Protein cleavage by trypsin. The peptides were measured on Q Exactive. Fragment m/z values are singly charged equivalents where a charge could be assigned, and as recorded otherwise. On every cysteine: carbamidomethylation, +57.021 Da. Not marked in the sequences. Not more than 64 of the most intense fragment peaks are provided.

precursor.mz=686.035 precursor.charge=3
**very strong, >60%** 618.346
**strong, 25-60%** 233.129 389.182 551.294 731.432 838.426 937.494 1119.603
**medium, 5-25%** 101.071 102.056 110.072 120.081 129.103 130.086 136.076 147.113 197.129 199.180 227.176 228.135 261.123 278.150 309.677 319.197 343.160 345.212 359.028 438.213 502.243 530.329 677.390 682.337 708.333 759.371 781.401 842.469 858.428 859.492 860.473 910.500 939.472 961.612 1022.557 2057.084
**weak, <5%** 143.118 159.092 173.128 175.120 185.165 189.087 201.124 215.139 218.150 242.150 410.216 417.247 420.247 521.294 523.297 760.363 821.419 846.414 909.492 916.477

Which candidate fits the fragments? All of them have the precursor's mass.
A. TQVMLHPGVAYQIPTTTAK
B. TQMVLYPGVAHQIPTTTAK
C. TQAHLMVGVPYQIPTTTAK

C. The counts of b and y ions that match are 10 for A, 9 for B and 17 for C.

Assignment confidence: 99%
Peak labels:
618.35,y6
838.43,b8
937.49,b9
1119.60,y10
389.18,internal PYQ
233.13,internal PY-CO
551.29,b5
731.43,y7
261.12,internal PY
859.49,y8
682.34,b6
1022.56,y9
136.08,Imm-Y
129.10,y1-H2O
781.40,b7
110.07,Imm-H
438.21,b4
101.07,Imm-Q
147.11,y1
842.47,y8-NH3
197.13,internal VP
309.68,y6++
319.20,y3
130.09,y1-NH3
523.30,a5
201.12,y2-NH3
242.15,internal QI
420.25,y4
521.29,y5
410.22,a4
218.15,y2